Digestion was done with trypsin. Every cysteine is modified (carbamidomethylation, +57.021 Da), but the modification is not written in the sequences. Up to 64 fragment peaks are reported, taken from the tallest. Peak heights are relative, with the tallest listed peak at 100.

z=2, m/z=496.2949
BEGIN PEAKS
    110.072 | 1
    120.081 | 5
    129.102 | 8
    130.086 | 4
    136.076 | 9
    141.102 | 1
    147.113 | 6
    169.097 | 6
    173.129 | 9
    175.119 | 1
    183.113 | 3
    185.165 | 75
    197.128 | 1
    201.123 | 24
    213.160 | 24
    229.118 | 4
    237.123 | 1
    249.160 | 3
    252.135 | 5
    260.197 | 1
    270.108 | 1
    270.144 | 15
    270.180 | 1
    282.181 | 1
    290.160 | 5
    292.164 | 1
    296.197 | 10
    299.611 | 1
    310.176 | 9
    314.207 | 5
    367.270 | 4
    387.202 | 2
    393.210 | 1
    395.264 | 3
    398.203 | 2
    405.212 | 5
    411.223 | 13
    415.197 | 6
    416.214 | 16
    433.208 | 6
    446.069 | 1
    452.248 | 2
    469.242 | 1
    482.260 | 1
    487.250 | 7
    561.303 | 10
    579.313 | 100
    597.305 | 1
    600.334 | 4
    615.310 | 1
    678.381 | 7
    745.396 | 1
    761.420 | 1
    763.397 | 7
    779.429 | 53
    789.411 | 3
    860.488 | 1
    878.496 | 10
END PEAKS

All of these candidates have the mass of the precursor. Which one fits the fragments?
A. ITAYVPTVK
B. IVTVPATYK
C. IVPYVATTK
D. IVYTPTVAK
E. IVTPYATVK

Candidate B. Counting the matched b and y ions gives 2 for A, 11 for B, 4 for C, 4 for D and 6 for E.

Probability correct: 0.99
Labelled peaks: y5 = 579.31 | a2 = 185.17 | y7 = 779.43 | internal-VT = 201.12 | b2 = 213.16 | internal-PAT = 270.14 | y3 = 411.22 | y8 = 878.50 | b3-H2O = 296.20 | y5-H2O = 561.30 | Imm-Y = 136.08 | y2 = 310.18 | internal-VT-CO = 173.13 | y1-H2O = 129.10 | y6 = 678.38 | internal-PATY = 433.21 | y1 = 147.11 | internal-PA = 169.10 | internal-PAT-H2O = 252.14 | b3 = 314.21 | y5++ = 290.16 | y1-NH3 = 130.09 | internal-VT-H2O = 183.11 | b4-H2O = 395.26 | y4 = 482.26 | internal-PA-CO = 141.10 | y2-H2O = 292.16 | y3-H2O = 393.21 | y8-H2O = 860.49 | y7-H2O = 761.42 | internal-VP = 197.13